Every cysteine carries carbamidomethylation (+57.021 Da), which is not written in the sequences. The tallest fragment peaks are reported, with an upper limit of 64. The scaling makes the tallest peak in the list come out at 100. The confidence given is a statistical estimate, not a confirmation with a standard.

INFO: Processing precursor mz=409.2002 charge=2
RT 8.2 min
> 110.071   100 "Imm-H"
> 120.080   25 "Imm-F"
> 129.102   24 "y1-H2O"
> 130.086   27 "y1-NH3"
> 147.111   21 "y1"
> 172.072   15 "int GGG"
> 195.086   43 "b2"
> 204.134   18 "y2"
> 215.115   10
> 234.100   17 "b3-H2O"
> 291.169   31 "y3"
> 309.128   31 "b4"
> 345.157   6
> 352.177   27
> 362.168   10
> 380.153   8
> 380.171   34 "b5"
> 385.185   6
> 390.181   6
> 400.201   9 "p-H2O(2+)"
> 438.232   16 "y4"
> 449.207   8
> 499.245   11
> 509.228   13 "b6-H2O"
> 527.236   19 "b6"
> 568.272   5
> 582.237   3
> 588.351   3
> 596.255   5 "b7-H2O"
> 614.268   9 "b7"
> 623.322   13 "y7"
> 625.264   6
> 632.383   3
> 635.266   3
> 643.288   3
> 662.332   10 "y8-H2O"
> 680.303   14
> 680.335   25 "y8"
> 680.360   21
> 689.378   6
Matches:
1. HGGGAFSGK (secure)
Modified residues: none; Formula: C35H52N12O11; Calculated mass: 816.3879 Da; Error: -2.4 ppm; Explained intensity: 76%; Bonds covered: 7 of 8; Stretches of unproven order: none

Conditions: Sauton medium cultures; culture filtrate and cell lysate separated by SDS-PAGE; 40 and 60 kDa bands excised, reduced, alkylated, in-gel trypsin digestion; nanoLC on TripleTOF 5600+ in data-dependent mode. Sample conditions: organism: Mycobacterium bovis BCG; medium: Sauton medium; extract: SDS-PAGE gel band, in-gel trypsin digest. Proteolysis: trypsin. Measurements were performed with TripleTOF 5600 as the instrument.